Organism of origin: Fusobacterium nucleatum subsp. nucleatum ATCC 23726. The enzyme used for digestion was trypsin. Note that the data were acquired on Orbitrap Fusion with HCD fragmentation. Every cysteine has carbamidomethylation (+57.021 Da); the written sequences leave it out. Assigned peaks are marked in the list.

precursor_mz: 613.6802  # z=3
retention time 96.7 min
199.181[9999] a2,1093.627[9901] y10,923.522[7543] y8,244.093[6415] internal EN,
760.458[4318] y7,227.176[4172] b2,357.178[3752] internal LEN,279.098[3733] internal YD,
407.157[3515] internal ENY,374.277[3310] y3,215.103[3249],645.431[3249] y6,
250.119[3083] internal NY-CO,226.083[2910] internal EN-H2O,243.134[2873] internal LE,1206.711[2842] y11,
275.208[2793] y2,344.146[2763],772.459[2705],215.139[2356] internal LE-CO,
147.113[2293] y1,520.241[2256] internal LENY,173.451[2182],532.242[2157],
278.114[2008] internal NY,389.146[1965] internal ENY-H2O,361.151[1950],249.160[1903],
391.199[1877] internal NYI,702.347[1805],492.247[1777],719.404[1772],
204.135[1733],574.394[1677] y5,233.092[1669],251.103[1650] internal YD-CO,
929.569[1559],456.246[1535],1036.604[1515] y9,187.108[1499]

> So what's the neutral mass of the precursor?
By the relation M = (m/z − 1.00728) × 3, M is 1838.019 Da.

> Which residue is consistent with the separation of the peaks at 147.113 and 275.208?
That is a gap of 128.095, so it matches lysine (K) (residue mass 128.095).

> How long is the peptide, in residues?
A total of 16 residues.

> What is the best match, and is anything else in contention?
ILENYIGIYDATVVKK
P(correct): 0.99

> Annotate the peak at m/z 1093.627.
m/z 1093.627: y10, the last 10 residues (GIYDATVVKK), charge 1+.

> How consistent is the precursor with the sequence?
m/z calculated: 613.6803. Resulting error: -0.1 ppm.

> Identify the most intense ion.
Assignment for m/z 199.181: a2, i.e. the first 2 residues (IL), charge 1+, minus CO.